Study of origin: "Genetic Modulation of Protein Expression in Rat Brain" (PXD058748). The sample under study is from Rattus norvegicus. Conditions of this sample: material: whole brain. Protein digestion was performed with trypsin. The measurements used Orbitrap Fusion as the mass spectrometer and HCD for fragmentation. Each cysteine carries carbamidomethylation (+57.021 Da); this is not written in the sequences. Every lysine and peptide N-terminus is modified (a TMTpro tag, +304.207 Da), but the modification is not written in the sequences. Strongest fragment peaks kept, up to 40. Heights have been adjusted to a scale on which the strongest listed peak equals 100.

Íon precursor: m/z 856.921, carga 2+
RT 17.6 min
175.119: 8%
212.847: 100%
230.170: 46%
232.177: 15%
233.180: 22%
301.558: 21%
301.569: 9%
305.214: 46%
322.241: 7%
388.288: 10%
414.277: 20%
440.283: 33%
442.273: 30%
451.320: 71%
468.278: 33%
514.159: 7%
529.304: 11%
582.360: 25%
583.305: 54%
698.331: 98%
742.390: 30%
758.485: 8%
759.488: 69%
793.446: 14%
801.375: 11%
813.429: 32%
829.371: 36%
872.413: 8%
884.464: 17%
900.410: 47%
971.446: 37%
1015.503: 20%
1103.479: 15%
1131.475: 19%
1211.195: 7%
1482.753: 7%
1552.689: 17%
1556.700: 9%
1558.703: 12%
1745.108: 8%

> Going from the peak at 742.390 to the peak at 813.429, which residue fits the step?
Between the peaks lies a gap of 71.039, matching alanine (A), for which the residue mass is 71.037.

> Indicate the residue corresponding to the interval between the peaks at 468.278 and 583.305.
The gap comes to 115.027. The residue that fits is aspartate (D), residue mass 115.027.

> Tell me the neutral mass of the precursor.
Multiplying (m/z − 1.00728) by 2 gives a neutral mass of 1711.827 Da.

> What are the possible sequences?
YDDMAACMK
P(correct): 99%

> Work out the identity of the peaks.
305.214 → intact tag
440.283 → a1
451.320 → y1
468.278 → b1
582.360 → y2
583.305 → b2
698.331 → b3
742.390 → y3
801.375 → a4
813.429 → y4
829.371 → b4
872.413 → a5
884.464 → y5
900.410 → b5
971.446 → b6
1015.503 → y6
1103.479 → a7
1131.475 → b7

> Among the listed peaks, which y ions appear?
y1, y2, y3, y4, y5 and y6.

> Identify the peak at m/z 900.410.
It is b5 at m/z 900.410: the first 5 residues (YDDMA), charge 1+.

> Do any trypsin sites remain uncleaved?
Zero.

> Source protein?
14-3-3 protein zeta/delta (Ywhaz, P63102), residues 19 to 27.